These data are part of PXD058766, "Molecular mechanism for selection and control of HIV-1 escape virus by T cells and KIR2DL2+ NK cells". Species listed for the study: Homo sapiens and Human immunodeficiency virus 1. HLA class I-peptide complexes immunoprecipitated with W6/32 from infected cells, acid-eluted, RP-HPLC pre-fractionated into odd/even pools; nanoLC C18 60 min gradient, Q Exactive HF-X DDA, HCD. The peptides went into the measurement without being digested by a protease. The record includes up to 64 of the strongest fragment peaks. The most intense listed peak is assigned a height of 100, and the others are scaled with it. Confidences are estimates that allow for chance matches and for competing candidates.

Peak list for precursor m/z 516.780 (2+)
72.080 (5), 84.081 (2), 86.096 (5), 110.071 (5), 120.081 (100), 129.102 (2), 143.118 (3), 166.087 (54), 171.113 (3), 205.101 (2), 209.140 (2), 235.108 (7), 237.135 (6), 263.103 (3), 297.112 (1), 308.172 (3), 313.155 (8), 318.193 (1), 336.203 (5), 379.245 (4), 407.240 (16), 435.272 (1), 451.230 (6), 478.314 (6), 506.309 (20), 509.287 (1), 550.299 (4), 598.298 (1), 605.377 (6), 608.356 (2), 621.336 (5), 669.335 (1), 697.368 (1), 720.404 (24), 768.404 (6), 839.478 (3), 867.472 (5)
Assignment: VAVHVVDFF (almost certain, 98%)
PTMs: none; Chemical formula: C51H73N11O12; Matched intensity: 90%; Bonds covered: 6 of 8; Observed mass: 1031.545 Da; Order taken from the database: V1-A2, V3-H4
Assignments:
* 166.087 = y_1
* 313.155 = y_2
* 171.113 = b_2
* 407.240 = b_4
* 506.309 = b_5
* 605.377 = b_6
* 720.404 = b_7
* 867.472 = b_8
* 143.118 = a_2
* 379.245 = a_4
* 478.314 = a_5
* 839.478 = a_8
* 209.140 = VH-CO internal
* 235.108 = DF-CO internal
* 237.135 = VH internal
* 263.103 = DF internal
* 308.172 = AVH internal
* 336.203 = VHV internal
* 435.272 = VHVV internal
* 451.230 = HVVD internal
* 72.080 = immonium V
* 110.071 = immonium H
* 120.081 = immonium F